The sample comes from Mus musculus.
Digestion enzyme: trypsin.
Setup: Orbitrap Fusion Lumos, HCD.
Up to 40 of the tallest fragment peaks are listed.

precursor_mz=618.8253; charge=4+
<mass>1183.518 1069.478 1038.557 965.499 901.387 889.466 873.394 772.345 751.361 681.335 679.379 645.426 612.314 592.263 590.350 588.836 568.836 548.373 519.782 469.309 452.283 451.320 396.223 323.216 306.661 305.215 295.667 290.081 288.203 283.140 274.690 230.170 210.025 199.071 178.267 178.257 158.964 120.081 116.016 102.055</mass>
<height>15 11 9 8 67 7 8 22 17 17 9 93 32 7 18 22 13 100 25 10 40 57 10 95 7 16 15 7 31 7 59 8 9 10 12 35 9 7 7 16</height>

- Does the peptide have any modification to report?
  Yes. To be listed: a TMTpro tag on the N-terminus, carbamidomethylation on C2, carbamidomethylation on C3 and a TMTpro tag on K17.

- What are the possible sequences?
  {"(tmtpro)-FC(cam)C(cam)EPAGGLTSLTEPPK(tmtpro)": 0.99}

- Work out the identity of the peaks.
  E immonium	102.055
F immonium	120.081
y_2++	274.690
PAGG internal	283.140
C(cam)E internal	290.081
intact tag	305.215
y_3++	323.216
PAGGL internal	396.223
y_1	451.320
b_1	452.283
y_2	548.373
b_2	612.314
y_3	645.426
b_3	772.345
a_4	873.394
b_4	901.387
b_6	1069.478
b_8	1183.518

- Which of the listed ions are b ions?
  b1, b2, b3, b4, b6 and b8.